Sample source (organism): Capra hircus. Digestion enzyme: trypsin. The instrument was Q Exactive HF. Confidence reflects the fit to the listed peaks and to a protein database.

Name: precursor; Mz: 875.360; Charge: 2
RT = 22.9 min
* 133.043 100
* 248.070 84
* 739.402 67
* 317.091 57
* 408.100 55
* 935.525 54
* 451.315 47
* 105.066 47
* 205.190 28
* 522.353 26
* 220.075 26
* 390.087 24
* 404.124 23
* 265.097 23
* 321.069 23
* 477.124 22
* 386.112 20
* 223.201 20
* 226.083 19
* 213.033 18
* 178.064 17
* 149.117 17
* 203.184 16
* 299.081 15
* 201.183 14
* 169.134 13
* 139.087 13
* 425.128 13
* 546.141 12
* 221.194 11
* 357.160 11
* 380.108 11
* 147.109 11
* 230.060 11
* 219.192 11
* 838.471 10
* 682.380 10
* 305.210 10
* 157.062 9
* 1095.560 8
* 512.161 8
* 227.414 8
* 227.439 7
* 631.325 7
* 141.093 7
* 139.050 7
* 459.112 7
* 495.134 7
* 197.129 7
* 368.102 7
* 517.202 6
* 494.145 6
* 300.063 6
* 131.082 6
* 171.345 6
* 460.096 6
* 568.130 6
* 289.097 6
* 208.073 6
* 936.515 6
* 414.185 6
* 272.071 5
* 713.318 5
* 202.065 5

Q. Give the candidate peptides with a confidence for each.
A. SC[Carbamidomethyl]C[Carbamidomethyl]SC[Carbamidomethyl]C[Carbamidomethyl]PVGC[Carbamidomethyl]AK[iTRAQ8plex] (prob. 99%)

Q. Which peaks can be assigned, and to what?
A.
- immonium C(cam), 133.043
- b2, 248.070
- y4, 739.402
- b3, 408.100
- y6, 935.525
- y1, 451.315
- y2, 522.353
- a2, 220.075
- b3-H2O, 390.087
- b4-H2O, 477.124
- int C[Carbamidomethyl]PV, 357.160
- a3, 380.108
- b2-H2O, 230.060
- y5, 838.471
- y3, 682.380
- cleaved tag, 305.210
- y7, 1095.560
- b4, 495.134
- int C[Carbamidomethyl]C[Carbamidomethyl]SC[Carbamidomethyl], 568.130
- int GC[Carbamidomethyl]A, 289.097